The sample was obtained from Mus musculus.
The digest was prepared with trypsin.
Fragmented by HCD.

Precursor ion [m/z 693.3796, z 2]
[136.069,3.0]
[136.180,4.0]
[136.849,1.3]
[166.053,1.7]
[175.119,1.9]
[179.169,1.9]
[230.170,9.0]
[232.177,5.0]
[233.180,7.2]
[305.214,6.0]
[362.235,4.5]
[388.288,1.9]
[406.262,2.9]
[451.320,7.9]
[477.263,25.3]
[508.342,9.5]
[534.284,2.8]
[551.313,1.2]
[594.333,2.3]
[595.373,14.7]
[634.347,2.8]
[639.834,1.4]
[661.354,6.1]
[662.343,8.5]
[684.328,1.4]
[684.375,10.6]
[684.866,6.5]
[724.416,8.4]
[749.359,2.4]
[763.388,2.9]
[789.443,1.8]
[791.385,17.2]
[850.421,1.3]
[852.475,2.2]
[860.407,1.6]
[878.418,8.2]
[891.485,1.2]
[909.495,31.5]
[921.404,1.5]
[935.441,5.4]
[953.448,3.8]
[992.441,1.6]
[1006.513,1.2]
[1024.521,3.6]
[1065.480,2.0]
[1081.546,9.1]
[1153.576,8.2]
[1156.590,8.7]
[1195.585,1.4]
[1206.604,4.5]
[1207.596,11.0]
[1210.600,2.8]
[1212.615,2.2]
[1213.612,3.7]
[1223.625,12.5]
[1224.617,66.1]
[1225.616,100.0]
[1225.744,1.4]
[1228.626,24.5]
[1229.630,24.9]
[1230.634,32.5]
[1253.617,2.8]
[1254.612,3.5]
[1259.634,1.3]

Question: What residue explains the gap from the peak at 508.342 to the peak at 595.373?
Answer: A difference of 87.031 is observed; it matches serine (S), residue mass 87.032.

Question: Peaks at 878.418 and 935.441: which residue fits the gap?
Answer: With a residue mass of 57.021, glycine (G) matches the gap of 57.023.

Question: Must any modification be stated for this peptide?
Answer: Yes; a TMTpro tag on the N-terminus, deamidation on N2 and a TMTpro tag on K8.

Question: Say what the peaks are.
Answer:
mz,ion
451.320,y1 +K[+304.2071]
508.342,y2 +G
595.373,y3 +S
724.416,y4 +E
852.475,y5 +Q
909.495,y6 +G
1024.521,y7 +N[+0.9840]
362.235,b1 +[+304.2071]-G
477.263,b2 +N[+0.9840]
534.284,b3 +G
662.343,b4 +Q
791.385,b5 +E
878.418,b6 +S
935.441,b7 +G
891.485,y6-H2O
1006.513,y7-H2O
860.407,b6-H2O
634.347,a4
763.388,a5
850.421,a6
684.375,parent-H2O++
684.866,parent-NH3++
305.214,cleaved tag

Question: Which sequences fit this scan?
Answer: [+304.2071]-GN[+0.9840]GQESGK[+304.2071] (99%)

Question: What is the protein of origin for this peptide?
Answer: Rab3 GTPase-activating protein catalytic subunit (Rab3gap1, Q80UJ7), residues 597 to 604.

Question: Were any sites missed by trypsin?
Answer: No missed sites.

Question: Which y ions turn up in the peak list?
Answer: y1, y2, y3, y4, y5, y6 and y7.